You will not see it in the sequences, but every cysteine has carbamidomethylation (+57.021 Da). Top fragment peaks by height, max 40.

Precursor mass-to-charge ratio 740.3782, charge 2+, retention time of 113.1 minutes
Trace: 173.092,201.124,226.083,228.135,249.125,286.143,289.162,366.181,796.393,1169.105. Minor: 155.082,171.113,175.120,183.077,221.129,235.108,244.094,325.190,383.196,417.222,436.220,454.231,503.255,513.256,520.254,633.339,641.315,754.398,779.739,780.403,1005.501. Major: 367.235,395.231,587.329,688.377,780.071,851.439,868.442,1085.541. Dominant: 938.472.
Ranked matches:
1. [-17.0265]-QIGLFSYTGLNQR, highly likely, 90%
Elemental formula: C67H102N18O20
Share of listed intensity explained: 53%
Bonds covered: 7 of 12
Protein match: Aspartate aminotransferase (A0A8R1WID8)
Location: 350-362
Measured neutral mass: 1478.742 Da
Residues whose order the peaks leave open: Q1-L4, G9-L10, N11-Q12
Assignments:
y1	175.120
y3	417.222
y5	587.329
y6	688.377
y7	851.439
y8	938.472
y9	1085.541
b4	395.231
a4	367.235
IG internal	171.113
LN internal	228.135
FS internal	235.108

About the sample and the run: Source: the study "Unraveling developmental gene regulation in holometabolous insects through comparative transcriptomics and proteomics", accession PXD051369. Species of origin: Bombyx mori. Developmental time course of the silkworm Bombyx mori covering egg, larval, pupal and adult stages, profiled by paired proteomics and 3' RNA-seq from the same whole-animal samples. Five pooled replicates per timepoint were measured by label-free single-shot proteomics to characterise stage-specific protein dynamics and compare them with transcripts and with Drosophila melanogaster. Conditions of this sample: material: whole animal; time: pupa, day 3 post-pupation; stage: pupa. Proteolysis was carried out with trypsin. Instrument: Orbitrap Exploris 480 (fragmentation by HCD).